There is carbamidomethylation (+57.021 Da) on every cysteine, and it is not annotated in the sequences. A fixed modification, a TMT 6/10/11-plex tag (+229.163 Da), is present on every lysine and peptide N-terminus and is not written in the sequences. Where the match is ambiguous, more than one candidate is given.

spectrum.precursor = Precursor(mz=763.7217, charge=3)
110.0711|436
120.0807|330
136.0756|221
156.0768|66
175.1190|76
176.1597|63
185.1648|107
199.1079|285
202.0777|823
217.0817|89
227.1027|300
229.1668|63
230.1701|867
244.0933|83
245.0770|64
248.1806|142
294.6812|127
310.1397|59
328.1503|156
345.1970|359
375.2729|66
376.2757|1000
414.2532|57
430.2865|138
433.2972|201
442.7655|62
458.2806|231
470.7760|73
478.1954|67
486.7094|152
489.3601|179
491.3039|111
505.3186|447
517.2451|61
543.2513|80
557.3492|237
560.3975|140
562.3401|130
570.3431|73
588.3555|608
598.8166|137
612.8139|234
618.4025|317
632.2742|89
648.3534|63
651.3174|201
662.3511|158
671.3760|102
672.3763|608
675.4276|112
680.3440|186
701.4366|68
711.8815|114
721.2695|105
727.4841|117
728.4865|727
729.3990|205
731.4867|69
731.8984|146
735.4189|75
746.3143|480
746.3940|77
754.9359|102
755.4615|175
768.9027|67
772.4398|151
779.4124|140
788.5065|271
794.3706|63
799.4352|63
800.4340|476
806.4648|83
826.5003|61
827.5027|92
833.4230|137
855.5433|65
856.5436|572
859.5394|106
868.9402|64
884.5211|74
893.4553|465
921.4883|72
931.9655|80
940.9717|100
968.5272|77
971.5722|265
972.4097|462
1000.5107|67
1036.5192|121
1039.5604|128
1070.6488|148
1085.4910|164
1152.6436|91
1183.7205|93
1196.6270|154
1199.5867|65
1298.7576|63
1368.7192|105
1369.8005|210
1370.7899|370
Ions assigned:
y1	376.2757
y2	505.3186
y3	618.4025
y4	731.4867
y5	788.5065
y6	859.5394
b1	345.1970
b3	517.2451
b4	632.2742
b5	746.3143
b7	972.4097
b8	1085.4910
whole tag	230.1701
Best hit: DGN[Deamidated]DNPQ[Deamidated]ITDEAGLIEK
Reliability: high, 95%
Modified residues: deamidation on N3 and deamidation on Q7; Chemical formula: C91[13C]8H159N21[15N]2O38; Precursor error: +0.3 ppm; Share of listed intensity explained: 24%; Bond coverage: 12 of 16; Precursor neutral mass: 2288.143 Da; Residues whose order the peaks leave open: G2-N3, P6-Q7, T9-E11

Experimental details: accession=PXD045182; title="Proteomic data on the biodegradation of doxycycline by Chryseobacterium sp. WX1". The sample analysed here came from Chryseobacterium sp. P567. Experimental condition: strain: WX1; material: cells; time: 24 h; medium: doxycycline degradation medium. Proteolysis: trypsin. Measured on Orbitrap Exploris 480 (HCD).